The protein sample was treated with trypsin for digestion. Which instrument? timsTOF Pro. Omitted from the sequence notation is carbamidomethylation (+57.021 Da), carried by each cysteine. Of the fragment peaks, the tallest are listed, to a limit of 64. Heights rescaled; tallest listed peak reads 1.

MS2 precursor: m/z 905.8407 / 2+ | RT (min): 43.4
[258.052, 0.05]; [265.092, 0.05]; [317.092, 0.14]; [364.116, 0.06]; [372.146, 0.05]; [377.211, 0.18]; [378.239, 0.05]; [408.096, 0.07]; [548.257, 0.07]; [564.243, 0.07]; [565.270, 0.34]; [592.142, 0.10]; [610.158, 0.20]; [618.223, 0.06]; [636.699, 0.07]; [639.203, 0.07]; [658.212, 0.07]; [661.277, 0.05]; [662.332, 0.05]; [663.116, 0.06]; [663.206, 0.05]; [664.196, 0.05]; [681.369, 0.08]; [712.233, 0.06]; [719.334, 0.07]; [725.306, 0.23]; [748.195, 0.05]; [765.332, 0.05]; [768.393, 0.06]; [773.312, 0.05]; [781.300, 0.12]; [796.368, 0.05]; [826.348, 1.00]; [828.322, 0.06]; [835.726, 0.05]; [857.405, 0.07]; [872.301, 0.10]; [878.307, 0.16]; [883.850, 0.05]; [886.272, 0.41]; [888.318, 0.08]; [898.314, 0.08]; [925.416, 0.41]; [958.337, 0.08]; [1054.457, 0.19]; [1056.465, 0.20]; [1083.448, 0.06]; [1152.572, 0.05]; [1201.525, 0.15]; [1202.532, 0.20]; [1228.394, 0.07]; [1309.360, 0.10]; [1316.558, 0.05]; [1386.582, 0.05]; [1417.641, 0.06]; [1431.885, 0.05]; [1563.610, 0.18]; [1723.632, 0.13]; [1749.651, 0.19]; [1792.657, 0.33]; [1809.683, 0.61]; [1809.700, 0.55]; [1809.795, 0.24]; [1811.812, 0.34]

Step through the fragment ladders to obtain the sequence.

At charge 2+, a precursor m/z of 905.8407 gives a neutral mass of 1809.667 Da.

y series, C-terminal end first, starting from the mass of water plus a proton (19.018):
y? 377.211: +358.193 = an unread stretch
y? 565.270: +188.059 = a gap consistent with G + M
y? 725.306: +160.036 = C(+57.02)
y? 826.348: +101.042 = T
y? 925.416: +99.068 = V
y? 1054.457: +129.041 = E
y? 1201.525: +147.068 = F
y? 1316.558: +115.033 = D
y? 1563.610: +247.052 = a gap consistent with C(+57.02) + S
y? 1723.632: +160.022 = C(+57.02)
Remaining mass between the last y ion and MH+: 87.04 = S

Reading the b ions from the N-terminus, with a proton (1.007) as the start:
b? 408.096: +407.089 = an unread stretch
b? 610.158: +202.062 = a gap consistent with A + M, or D + S
b? 886.272: +276.114 = a gap consistent with E + F

Across the two ladders, b 408.096 to the complement of y 1563.610: 160.02 = C(+57.02)
Across the two ladders, b 408.096 to the complement of y 1316.558: 87.03 = S

Together the steps give SCCSDFEVTC{188.059}{358.193}, with each open stretch written as its mass.

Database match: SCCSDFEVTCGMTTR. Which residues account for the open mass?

GM accounts for the 188.059 gap (calc. 188.062).
TTR accounts for the 358.193 gap (calc. 358.196).
Whole peptide: calculated 1809.679 Da, measured 1809.667.

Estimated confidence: 0.99
Peaks accounted for:
ion	m/z
y3	377.211
b3	408.096
y5	565.270
b5-H2O	592.142
b5	610.158
y6	725.306
y13-H2O 2+	773.312
y7	826.348
b7	886.272
y8	925.416
y9	1054.457
y10	1201.525
y10 13C	1202.532
b10-H2O	1228.394
y11	1316.558
y13	1563.610
y14	1723.632